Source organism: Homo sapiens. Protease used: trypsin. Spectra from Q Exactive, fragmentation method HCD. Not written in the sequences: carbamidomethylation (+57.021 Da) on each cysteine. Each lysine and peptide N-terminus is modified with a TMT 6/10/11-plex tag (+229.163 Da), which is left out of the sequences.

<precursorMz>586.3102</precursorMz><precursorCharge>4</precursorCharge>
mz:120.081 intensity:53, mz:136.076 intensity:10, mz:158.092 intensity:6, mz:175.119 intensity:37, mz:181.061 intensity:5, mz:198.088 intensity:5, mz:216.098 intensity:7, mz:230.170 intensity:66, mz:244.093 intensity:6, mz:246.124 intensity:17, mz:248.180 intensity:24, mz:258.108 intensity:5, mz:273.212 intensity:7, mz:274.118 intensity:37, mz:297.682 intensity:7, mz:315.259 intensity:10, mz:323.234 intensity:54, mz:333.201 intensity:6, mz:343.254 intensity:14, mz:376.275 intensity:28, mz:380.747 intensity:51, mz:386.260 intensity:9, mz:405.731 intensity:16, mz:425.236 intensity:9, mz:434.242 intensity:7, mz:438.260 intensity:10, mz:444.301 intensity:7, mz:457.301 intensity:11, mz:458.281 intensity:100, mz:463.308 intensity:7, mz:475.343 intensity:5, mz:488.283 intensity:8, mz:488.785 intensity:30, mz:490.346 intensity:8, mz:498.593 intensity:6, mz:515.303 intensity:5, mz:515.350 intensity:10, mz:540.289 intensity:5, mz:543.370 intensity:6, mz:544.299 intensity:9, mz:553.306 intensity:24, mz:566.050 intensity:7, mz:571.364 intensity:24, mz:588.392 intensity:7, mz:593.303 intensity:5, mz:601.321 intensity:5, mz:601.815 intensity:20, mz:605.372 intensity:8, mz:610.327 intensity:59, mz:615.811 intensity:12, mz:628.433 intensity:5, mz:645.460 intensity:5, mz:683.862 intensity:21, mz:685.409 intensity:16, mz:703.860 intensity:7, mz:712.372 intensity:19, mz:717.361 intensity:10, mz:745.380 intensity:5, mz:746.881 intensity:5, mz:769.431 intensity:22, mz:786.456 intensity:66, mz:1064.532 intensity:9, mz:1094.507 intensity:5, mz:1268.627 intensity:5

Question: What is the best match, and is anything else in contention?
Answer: IDINM[Oxidation]SGFNETDDLKR
How sure: 90%

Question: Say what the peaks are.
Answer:
- 175.119: y1 +R
- 645.460: y3 +LK
- 323.234: y3++
- 380.747: y4++ +D
- 438.260: y5++ +D
- 488.785: y6++ +T
- 553.306: y7++ +E
- 610.327: y8++ +N
- 683.862: y9++ +F
- 712.372: y10++ +G
- 343.254: b1 +I
- 458.281: b2 +D
- 571.364: b3 +I
- 685.409: b4 +N
- 158.092: y1-NH3
- 515.350: y2-NH3
- 628.433: y3-NH3
- 544.299: y7-H2O++
- 601.321: y8-H2O++
- 601.815: y8-NH3++
- 703.860: y10-NH3++
- 746.881: y11-H2O++
- 315.259: a1
- 543.370: a3
- 216.098: int. NE-CO
- 244.093: int. NE
- 120.081: imm. F
- 230.170: intact tag

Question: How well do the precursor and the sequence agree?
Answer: Computed m/z 586.3070, giving +5.4 ppm error.

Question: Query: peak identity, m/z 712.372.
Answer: m/z 712.372 represents y10++, namely the last 10 residues (GFNETDDLKR), charge 2+.

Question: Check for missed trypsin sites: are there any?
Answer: 1; cleavage was missed after K15.